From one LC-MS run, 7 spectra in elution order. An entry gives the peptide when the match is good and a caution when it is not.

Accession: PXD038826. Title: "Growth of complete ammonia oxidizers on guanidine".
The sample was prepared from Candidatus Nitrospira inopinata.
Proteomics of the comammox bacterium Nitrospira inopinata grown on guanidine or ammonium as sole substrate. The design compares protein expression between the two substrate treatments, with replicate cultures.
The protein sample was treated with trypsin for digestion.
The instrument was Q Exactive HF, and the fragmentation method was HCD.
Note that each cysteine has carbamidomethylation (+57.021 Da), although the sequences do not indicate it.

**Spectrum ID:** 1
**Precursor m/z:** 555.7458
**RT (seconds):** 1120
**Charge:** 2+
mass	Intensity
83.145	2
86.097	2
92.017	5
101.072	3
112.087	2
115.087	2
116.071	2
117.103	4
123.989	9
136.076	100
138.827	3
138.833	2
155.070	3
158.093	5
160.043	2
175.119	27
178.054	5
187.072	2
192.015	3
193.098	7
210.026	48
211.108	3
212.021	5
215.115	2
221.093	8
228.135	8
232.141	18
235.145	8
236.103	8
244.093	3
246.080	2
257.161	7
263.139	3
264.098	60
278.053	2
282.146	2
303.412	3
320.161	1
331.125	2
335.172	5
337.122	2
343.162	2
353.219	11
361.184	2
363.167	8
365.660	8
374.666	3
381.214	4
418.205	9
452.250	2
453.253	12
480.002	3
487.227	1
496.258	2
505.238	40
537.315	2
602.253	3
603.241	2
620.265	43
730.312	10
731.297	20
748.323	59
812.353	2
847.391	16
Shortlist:
1. (carb)-GYVQDSGEGR: probable, 85%
Fragment assignments:
imm. Q	101.07
imm. R-NH3	112.09
imm. Y	136.08
y1-NH3+	158.09
y1+	175.12
int GE	187.07
y2-NH3+	215.12
int VQ	228.14
y2+	232.14
int YV-CO	235.15
a2+	236.10
int QD	244.09
int YV	263.14
b2+	264.10
int QDS	331.13
a3+	335.17
int VQD	343.16
y3+	361.18
b3+	363.17
y7-H2O++	365.66
y7++	374.67
y4+	418.21
y5-H2O+	487.23
y5+	505.24
y6-H2O+	602.25
y6-NH3+	603.24
y6+	620.27
y7-H2O+	730.31
y7-NH3+	731.30
y7+	748.32
y8+	847.39

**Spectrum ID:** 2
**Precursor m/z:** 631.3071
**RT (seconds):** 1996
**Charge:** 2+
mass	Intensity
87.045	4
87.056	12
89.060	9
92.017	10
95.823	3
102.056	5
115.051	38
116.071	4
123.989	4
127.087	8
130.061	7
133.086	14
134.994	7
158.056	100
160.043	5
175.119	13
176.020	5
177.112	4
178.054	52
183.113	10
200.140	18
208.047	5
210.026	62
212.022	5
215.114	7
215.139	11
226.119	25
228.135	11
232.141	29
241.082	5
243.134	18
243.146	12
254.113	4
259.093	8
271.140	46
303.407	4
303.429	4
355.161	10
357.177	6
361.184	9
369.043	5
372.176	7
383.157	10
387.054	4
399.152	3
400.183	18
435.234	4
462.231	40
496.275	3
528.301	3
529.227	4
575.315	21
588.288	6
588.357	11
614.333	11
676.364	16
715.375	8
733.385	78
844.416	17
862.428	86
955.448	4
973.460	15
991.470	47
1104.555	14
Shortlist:
1. (carb)-NLEEGTITEGR: probable, 85%
Fragment assignments:
imm. N	87.06
imm. E	102.06
a1+	130.06
b1+	158.06
y1+	175.12
y2-NH3+	215.11
int TI	215.14
y2+	232.14
int EE-H2O	241.08
int LE	243.13
a2+	243.15
b2-NH3+	254.11
int EE	259.09
b2+	271.14
y3+	361.18
int LEE	372.18
b3-NH3+	383.16
b3+	400.18
y4+	462.23
b4+	529.23
y5+	575.32
y6+	676.36
y7-H2O+	715.38
y7+	733.39
y8-H2O+	844.42
y8+	862.43
y9-H2O+	973.46
y9+	991.47
y10+	1104.56

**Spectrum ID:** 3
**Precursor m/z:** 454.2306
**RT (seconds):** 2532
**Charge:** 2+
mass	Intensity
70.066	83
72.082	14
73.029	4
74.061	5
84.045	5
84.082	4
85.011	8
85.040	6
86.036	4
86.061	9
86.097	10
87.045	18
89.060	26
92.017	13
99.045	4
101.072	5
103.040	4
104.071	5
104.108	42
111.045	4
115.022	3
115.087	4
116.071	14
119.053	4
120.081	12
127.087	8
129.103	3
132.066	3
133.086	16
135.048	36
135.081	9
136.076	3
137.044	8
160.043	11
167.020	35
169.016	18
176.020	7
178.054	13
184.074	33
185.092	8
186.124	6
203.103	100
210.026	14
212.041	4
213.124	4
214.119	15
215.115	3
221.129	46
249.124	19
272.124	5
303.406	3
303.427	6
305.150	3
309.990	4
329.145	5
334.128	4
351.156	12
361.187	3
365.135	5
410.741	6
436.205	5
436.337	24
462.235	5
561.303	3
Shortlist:
1. TFVNVGSPS: probable, 95%
Fragment assignments:
imm. P	70.07
imm. V	72.08
a1+	74.06
imm. F	120.08
y2-H2O+	185.09
y2+	203.10
a2+	221.13
b2+	249.12
y3-H2O+	272.12
y4-H2O+	329.15
int FVN	361.19
b4+	462.24
b5+	561.30

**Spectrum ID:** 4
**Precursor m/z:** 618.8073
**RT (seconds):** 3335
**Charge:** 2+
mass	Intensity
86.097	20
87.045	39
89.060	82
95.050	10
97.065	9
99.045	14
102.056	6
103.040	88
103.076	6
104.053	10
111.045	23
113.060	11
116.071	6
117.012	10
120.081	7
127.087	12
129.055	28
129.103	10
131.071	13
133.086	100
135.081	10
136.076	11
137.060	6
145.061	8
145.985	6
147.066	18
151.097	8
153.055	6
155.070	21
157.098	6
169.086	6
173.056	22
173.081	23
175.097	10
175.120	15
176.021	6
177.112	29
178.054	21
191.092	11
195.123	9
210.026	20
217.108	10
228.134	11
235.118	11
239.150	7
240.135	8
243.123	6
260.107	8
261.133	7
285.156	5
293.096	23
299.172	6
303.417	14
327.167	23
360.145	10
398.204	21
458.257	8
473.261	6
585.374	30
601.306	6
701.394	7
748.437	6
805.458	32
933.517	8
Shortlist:
1. (carb)-EMQGYPVTIR: favoured, 75%
Fragment assignments:
imm. L/I	86.10
imm. E	102.06
imm. M	104.05
imm. Y	136.08
a1+	145.06
b1+	173.06
y1+	175.12
y8-H2O++	458.26
y5+	585.37
y6+	748.44
y7+	805.46
y8+	933.52

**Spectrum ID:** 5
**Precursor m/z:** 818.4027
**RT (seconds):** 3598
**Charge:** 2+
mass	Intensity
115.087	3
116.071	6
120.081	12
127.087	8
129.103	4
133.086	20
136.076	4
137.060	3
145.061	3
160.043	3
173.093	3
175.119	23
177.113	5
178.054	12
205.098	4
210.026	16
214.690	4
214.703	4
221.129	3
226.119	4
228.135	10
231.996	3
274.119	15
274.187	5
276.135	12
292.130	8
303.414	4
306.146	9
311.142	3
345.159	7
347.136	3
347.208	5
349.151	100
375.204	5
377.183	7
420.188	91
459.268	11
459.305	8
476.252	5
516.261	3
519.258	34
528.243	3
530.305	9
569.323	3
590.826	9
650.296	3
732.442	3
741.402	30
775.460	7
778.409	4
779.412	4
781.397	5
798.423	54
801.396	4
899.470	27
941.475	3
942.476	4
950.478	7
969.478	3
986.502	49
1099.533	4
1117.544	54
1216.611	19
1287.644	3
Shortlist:
1. (carb)-TFGAVMSTGPNAGQVR: probable, 90%
Fragment assignments:
imm. F	120.08
b1+	145.06
y1+	175.12
int FG	205.10
int QV	228.14
b2-H2O+	274.12
y2+	274.19
int FGA	276.14
b2+	292.13
b3+	349.15
int FGAV	375.20
b4+	420.19
y4+	459.27
b5+	519.26
y5+	530.31
b6+	650.30
y7+	741.40
y8-NH3+	781.40
y8+	798.42
y9+	899.47
y10-NH3+	969.48
y10+	986.50
y11-H2O+	1099.53
y11+	1117.54
y12+	1216.61
y13+	1287.64

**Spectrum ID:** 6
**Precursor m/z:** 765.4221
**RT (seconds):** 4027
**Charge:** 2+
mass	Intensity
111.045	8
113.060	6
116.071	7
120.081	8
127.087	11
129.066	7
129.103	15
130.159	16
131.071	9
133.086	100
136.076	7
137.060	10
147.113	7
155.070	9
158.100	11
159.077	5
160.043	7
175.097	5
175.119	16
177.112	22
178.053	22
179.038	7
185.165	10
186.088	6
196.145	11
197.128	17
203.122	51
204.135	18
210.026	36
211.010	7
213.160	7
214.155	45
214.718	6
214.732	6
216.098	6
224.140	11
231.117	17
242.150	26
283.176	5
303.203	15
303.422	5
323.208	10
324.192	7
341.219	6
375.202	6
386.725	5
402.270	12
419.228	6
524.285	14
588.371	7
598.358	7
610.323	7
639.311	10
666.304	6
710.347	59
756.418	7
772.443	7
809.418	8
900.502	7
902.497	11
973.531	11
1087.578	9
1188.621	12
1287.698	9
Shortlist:
1. QIVTNAGGEASVVVGK as its M+1 isotope: secure, 99%
Fragment assignments:
y1-H2O+	129.10
y1+	147.11
int AGG	186.09
y2+	204.14
a2+	214.16
b2-H2O+	224.14
b2+	242.15
y3+	303.20
b3-H2O+	323.21
b3-NH3+	324.19
b3+	341.22
y4+	402.27
y6+	588.37
b6-NH3+	610.32
y10+	902.50
y11+	973.53
y12+	1087.58
y13+	1188.62
y14+	1287.70

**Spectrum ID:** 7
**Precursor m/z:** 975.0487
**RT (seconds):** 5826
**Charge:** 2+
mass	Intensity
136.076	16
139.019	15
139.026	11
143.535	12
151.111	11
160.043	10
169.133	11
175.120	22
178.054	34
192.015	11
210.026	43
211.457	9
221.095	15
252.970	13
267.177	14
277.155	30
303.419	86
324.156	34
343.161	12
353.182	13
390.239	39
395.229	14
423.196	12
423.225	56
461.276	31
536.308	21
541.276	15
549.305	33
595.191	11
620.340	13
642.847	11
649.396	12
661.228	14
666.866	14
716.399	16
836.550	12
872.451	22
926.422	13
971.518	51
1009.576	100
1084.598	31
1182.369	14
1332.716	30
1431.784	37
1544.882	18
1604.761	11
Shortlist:
1. YLLAPGPTPVPPEVLLAMA: probable, 90%
Fragment assignments:
imm. Y	136.08
y2+	221.10
b2+	277.16
int PPE	324.16
int PGPT	353.18
b3+	390.24
int PTPV	395.23
int VPPE	423.23
b4+	461.28
int PPEVL	536.31
int PGPTPV	549.31
int PPEVLL	649.40
b10+	1009.58
b13+	1332.72
b14+	1431.78
b15+	1544.88